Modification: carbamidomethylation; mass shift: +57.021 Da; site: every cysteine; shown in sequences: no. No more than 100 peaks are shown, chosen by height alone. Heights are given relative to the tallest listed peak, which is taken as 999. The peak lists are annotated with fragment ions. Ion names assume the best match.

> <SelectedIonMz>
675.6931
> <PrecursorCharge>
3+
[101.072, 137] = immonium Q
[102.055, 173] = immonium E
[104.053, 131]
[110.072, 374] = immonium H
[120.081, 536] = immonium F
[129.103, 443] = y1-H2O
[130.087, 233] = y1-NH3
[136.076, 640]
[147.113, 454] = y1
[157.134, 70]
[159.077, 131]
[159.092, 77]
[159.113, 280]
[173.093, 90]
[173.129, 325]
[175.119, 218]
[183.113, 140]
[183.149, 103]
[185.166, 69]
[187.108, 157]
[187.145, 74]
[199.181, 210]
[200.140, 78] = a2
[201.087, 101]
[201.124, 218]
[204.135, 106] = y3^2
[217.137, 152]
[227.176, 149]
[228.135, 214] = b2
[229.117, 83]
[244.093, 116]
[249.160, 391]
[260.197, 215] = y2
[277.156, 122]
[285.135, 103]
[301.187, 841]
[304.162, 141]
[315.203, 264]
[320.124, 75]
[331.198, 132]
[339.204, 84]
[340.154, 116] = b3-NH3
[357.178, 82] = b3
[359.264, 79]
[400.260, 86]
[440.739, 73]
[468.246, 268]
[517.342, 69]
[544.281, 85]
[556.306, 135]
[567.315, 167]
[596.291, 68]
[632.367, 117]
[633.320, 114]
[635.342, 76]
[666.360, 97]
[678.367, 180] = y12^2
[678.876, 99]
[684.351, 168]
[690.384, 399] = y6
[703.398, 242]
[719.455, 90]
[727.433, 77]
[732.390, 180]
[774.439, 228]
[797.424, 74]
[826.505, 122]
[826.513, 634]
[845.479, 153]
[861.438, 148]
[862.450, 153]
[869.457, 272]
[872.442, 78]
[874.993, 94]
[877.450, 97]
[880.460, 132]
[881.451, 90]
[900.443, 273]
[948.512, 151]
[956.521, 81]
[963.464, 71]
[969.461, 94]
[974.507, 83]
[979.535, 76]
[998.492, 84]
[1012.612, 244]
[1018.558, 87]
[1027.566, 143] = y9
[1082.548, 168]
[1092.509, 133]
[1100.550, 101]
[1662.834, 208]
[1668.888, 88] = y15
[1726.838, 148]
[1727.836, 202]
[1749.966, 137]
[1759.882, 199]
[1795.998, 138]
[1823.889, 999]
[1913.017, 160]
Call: LNEEAISLQSHIPEGFIK (0.99)
Mods: none | Calculated monoisotopic mass: 2024.0579 Da | Intensity explained: 22% | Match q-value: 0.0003 | From protein: Uncharacterized protein (Tb11.01.4370, Q382S8) | Residues: 582-599 | Measured neutral mass: 2024.057 Da | Stretches of unproven order: L1-N2, E4-I6, S7-Q9, S10-I12, P13-G15

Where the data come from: The sample is from Trypanosoma brucei. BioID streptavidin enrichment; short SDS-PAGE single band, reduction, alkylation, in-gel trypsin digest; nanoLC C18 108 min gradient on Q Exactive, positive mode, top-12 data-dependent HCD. Recorded for this sample: material: cells; time: bloodstream form. Protease for the digest: trypsin. Instrument of acquisition: Q Exactive. Multiply charged fragments may be listed at their singly charged m/z, since the data were charge-deconvoluted.